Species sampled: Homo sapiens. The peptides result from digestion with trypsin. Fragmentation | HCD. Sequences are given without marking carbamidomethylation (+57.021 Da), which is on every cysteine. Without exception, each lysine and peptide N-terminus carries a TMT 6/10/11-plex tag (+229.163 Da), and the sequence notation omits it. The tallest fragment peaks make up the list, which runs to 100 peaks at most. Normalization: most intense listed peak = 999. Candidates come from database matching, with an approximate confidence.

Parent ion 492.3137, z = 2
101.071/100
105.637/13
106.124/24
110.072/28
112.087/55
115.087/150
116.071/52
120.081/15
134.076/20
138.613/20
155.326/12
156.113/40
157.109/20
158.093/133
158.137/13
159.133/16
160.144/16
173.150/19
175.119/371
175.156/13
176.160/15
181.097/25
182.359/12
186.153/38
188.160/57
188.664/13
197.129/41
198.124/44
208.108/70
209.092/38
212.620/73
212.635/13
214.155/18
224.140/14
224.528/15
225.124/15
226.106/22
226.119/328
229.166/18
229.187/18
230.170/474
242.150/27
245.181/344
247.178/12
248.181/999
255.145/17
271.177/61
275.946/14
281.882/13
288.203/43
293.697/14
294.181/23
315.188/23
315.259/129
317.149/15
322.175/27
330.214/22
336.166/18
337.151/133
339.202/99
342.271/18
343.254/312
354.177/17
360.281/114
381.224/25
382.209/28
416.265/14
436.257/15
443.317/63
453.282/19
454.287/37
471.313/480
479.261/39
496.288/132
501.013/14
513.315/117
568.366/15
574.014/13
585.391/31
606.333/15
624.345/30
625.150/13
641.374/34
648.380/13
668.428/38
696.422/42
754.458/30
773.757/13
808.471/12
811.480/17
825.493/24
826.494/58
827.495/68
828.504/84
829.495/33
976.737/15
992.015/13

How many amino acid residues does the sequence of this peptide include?
Its length is 8 residues.

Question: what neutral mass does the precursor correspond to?
The expression (m/z − 1.00728) × 2 evaluates to 982.613 Da.

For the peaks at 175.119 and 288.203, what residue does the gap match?
Difference 113.084, in line with leucine or isoleucine (L/I) (residue mass 113.084).

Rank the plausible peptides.
LAGPGALR (prob. 99%)

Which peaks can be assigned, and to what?
112.087 → imm(R-NH3)
157.109 → y1-H2O
158.093 → y1-NH3
175.119 → y1
226.119 → internal AGP
230.170 → tag ion
242.150 → internal GAL
271.177 → y2-NH3
288.203 → y2
315.259 → a1
339.202 → internal PGAL
343.254 → b1
416.265 → y4
443.317 → a3
471.313 → b3
496.288 → y5-NH3
513.315 → y5
568.366 → b4
624.345 → y7-NH3
641.374 → y7
668.428 → a6
696.422 → b6

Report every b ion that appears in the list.
b1, b3, b4 and b6.

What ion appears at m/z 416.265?
The peak at m/z 416.265 is the ion y4, which here means the last 4 residues (GALR), charge 1+.

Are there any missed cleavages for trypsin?
No missed sites.

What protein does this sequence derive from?
Leucine-rich repeat-containing protein 14B (LRRC14B, A6NHZ5), residues 207 to 214.